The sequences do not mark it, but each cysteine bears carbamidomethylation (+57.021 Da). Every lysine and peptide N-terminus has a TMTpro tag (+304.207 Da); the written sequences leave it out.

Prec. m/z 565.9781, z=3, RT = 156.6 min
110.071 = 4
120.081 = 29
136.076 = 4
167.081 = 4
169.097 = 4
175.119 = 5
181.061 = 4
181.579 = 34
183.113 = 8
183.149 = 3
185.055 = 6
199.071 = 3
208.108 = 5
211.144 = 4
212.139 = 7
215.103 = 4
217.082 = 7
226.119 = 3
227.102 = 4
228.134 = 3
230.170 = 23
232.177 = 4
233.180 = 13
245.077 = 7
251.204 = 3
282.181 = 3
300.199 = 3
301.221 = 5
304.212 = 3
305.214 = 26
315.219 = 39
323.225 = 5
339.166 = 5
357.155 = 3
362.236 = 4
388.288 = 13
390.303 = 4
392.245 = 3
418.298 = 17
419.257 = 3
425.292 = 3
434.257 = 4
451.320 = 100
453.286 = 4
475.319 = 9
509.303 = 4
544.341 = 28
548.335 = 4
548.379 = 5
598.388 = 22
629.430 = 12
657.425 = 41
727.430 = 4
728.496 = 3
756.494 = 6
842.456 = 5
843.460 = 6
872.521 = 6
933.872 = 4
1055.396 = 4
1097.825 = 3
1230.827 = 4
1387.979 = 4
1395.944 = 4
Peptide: LGS(ph)LVDEFK
Match probability: 99%
Calculated mass: 1694.9141 Da | Precursor error: -1.0 ppm | Measured neutral mass: 1694.912 Da | Order taken from the database: S3-V5
Marked peaks: {"imm. F": 120.081, "internal VD": 215.103, "internal DE-CO": 217.082, "internal DE": 245.077, "intact tag": 305.214, "a1": 390.303, "b1": 418.298, "y1": 451.320, "b2": 475.319, "b3-H3PO4": 544.341, "y2": 598.388, "b4-H3PO4": 657.425, "y3": 727.430, "b5-H3PO4": 756.494, "y4": 842.456}

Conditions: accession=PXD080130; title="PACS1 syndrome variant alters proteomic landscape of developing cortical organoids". Sample from Homo sapiens. Sample details: material: cortical organoids. Digestion: trypsin. Acquired on Orbitrap Fusion Lumos with HCD.